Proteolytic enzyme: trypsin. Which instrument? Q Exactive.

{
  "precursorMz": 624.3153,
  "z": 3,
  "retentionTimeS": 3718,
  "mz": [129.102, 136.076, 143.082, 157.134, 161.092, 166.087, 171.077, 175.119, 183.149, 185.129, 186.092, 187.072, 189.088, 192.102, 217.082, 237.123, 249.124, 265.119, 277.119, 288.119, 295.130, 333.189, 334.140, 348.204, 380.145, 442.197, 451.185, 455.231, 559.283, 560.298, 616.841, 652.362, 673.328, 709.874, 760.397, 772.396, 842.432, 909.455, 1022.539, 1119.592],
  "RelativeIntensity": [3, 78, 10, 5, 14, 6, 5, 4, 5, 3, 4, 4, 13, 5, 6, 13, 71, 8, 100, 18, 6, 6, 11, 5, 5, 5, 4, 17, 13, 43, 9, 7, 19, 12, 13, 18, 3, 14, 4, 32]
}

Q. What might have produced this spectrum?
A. STYTDALPLHVNPETGR
Chance of being right: 0.99
Could also be: none found

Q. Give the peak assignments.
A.
| m/z | ion |
|---|---|
| 136.076 | Y immonium |
| 157.134 | internal-AL-CO |
| 161.092 | a2+ |
| 171.077 | b2-H2O+ |
| 175.119 | y1+ |
| 185.129 | internal-AL |
| 187.072 | internal-DA |
| 189.088 | b2+ |
| 217.082 | internal-TD |
| 237.123 | internal-TY-CO |
| 265.119 | internal-TY |
| 288.119 | internal-TDA |
| 333.189 | y3+ |
| 334.140 | b3-H2O+ |
| 348.204 | internal-PLH |
| 380.145 | internal-YTD |
| 442.197 | internal-NPET |
| 451.185 | internal-YTDA |
| 455.231 | y8++ |
| 559.283 | y5+ |
| 560.298 | y10++ |
| 616.841 | y11++ |
| 652.362 | y12++ |
| 673.328 | y6+ |
| 709.874 | y13++ |
| 760.397 | y14++ |
| 772.396 | y7+ |
| 909.455 | y8+ |
| 1022.539 | y9+ |
| 1119.592 | y10+ |

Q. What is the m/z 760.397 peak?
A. The signal at m/z 760.397 corresponds to y14++, namely the last 14 residues (TDALPLHVNPETGR), charge 2+.

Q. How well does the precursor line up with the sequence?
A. We calculate m/z 624.3146, so the error is +1.1 ppm.

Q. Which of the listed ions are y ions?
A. y1, y3, y5, y6, y7, y8, y9, y10, y11, y12, y13 and y14.

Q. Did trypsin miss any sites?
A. No missed cleavages.